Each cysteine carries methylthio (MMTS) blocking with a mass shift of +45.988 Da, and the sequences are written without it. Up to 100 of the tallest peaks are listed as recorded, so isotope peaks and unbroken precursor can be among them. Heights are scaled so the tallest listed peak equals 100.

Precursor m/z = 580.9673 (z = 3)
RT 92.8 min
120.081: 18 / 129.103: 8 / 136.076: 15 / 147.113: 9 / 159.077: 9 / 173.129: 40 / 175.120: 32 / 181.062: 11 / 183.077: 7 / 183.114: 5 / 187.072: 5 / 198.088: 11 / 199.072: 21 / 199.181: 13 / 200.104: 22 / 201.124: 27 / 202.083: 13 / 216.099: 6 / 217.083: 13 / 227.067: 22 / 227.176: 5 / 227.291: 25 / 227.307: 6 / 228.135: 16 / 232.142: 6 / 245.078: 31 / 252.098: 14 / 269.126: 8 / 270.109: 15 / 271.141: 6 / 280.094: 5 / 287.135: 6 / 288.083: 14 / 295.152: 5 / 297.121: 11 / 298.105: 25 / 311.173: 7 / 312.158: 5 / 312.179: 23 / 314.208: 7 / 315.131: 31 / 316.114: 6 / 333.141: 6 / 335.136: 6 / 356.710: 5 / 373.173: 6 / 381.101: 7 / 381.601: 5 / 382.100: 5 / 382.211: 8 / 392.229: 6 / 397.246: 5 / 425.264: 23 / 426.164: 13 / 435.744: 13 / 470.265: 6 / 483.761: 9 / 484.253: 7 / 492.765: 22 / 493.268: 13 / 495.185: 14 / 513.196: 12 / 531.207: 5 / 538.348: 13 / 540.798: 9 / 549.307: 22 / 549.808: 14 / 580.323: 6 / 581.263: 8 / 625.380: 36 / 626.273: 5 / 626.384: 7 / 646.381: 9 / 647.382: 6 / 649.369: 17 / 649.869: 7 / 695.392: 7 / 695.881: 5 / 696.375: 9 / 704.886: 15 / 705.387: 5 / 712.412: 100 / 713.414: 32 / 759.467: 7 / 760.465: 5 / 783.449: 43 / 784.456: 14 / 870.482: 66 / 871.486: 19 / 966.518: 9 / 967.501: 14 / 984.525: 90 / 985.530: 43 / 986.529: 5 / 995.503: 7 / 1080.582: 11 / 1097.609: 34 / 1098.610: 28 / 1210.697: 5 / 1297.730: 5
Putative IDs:
  EDAQSIINSASSLLHR (confident, 99%)
Modified residues: none; Formula: C72H121N23O27; Theoretical neutral mass: 1739.8802 Da; Explained intensity: 78%; Cleavages seen: 14 of 15; Precursor neutral mass: 1739.880 Da
Assigned peaks: 159.077 internal SA, 173.129 internal SI-CO, 175.120 y1, 183.114 internal SI-H2O, 187.072 internal DA, 198.088 internal QS-H2O, 199.181 internal II-CO, 200.104 internal AQ, 201.124 internal SI, 202.083 internal NS, 216.099 internal QS, 217.083 a2, 227.067 b2-H2O, 227.176 internal II, 228.135 internal IN, 245.078 b2, 269.126 internal AQS-H2O, 287.135 internal AQS, 295.152 y2-NH3, 298.105 b3-H2O, 312.179 y2, 314.208 internal SII, 315.131 internal DAQ, 316.114 b3, 333.141 internal SASS, 356.710 y6++, 392.229 y7++, 425.264 y3, 426.164 b4-H2O, 435.744 y8++, 483.761 y9-H2O++, 484.253 y9-NH3++, 492.765 y9++, 493.268 y9++ isotope, 513.196 b5-H2O, 531.207 b5, 538.348 y4, 540.798 y10-NH3++, 549.307 y10++, 549.808 y10++ isotope, 625.380 y5, 626.384 y5 isotope, 649.369 y12++, 649.869 y12++ isotope, 695.392 y6-NH3, 704.886 y13-NH3++, 705.387 y13-NH3++ isotope, 712.412 y6, 713.414 y6 isotope, 783.449 y7, 784.456 y7 isotope, 870.482 y8, 871.486 y8 isotope, 966.518 y9-H2O, 967.501 y9-NH3, 984.525 y9, 985.530 y9 isotope, 986.529 y9 2nd isotope, 1080.582 y10-NH3, 1097.609 y10, 1098.610 y10 isotope, 1210.697 y11, 1297.730 y12

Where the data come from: Sample origin: Arabidopsis thaliana. Experimental condition: strain: Col-0; material: seedlings, 7-day-old; extract: streptavidin pull-down of biotinylated proteins, on-bead trypsin digest. enzyme=trypsin. Tandem mass spectra were obtained on Orbitrap Exploris 480 by means of HCD fragmentation.